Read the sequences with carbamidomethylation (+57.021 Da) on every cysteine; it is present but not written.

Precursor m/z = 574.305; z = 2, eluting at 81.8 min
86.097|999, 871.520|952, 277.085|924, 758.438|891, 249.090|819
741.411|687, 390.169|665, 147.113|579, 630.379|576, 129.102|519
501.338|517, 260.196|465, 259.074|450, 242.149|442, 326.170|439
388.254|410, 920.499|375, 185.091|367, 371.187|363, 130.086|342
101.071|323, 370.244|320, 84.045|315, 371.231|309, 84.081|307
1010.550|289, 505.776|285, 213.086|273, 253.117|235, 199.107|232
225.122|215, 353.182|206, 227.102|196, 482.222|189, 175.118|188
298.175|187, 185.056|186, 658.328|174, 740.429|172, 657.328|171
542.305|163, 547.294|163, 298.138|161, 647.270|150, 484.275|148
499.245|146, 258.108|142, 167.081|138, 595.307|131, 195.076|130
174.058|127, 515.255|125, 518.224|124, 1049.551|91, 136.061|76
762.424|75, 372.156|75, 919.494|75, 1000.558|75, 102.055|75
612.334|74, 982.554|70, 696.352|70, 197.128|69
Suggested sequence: M[Oxidation]ELQEIQLK
Chance of being right: 0.50
Not ruled out: M[Oxidation]EIQEIQLK (0.50)
I/L variants: identical fragment masses.
Neutral mass: 1146.595 Da
Marked peaks for the first candidate: 147.113 (y1 +K) | 260.196 (y2 +L) | 388.254 (y3 +Q) | 501.338 (y4 +I) | 630.379 (y5 +E) | 758.438 (y6 +Q) | 871.520 (y7 +L) | 1000.558 (y8 +E) | 277.085 (b2 +M[Oxidation]E) | 390.169 (b3 +L) | 518.224 (b4 +Q) | 647.270 (b5 +E) | 129.102 (y1-18) | 130.086 (y1-17) | 370.244 (y3-18) | 371.231 (y3-17) | 740.429 (y6-18) | 741.411 (y6-17) | 982.554 (y8-18) | 213.086 (b2-64) | 259.074 (b2-18) | 326.170 (b3-64) | 372.156 (b3-18) | 696.352 (b6-64) | 249.090 (a2) | 542.305 (p-64^2+) | 242.149 (internal-LQ) | 258.108 (internal-QE) | 484.275 (internal-LQEI) | 84.045 (Imm-E-18) | 84.081 (Imm-K-17) | 86.097 (Imm-L/I) | 101.071 (Imm-Q) | 102.055 (Imm-E)

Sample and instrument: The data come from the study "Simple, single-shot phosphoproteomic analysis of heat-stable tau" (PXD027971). The study covers Macaca mulatta and Rattus norvegicus. Conditions of this sample: material: dorsolateral prefrontal cortex; time: 28.6 years of age; age group: aged; extract: heat-stable fraction, total lysate (unenriched). Proteolysis: trypsin. Data acquired on Q Exactive.